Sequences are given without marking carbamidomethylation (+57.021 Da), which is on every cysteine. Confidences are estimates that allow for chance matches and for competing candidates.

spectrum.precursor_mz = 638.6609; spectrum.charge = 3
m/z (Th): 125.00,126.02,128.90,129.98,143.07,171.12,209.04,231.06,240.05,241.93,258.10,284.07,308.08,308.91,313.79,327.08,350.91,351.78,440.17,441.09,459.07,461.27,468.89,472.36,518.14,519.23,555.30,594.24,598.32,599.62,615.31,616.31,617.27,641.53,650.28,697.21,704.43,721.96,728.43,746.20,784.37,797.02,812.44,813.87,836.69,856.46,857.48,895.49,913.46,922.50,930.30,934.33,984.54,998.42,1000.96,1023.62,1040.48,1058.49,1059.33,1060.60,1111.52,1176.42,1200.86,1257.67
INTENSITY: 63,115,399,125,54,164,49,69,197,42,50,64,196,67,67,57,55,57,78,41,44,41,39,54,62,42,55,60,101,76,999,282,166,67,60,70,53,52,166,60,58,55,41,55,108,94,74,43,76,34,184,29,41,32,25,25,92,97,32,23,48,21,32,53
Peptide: (ac)-KATEGQGSEQKIPGATNR, probability 80%
Observed mass: 1912.961 Da
Interpreted peaks:
a(1)	143.07
b(1)	171.12
y(6)++	308.08
y(4)	461.27
b(4)	472.36
y(6)-NH3	598.32
y(6)	615.31
y(6) iso1	616.31
b(12)++	650.28
y(14)++	721.96
y(7)	728.43
b(8)-NH3	784.37
y(16)++	836.69
y(8)	856.46
b(9)	930.30
y(9)	984.54
b(10)-H2O	1040.48
b(10)	1058.49
b(10) iso1	1059.33
y(12)	1257.67

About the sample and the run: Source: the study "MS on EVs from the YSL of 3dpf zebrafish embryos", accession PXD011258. Species: Danio rerio. The proteins were cleaved with trypsin. The peptide ions were fragmented by HCD; the mass spectrometer was LTQ Orbitrap. The fragment scans are low resolution (about ±0.5 m/z).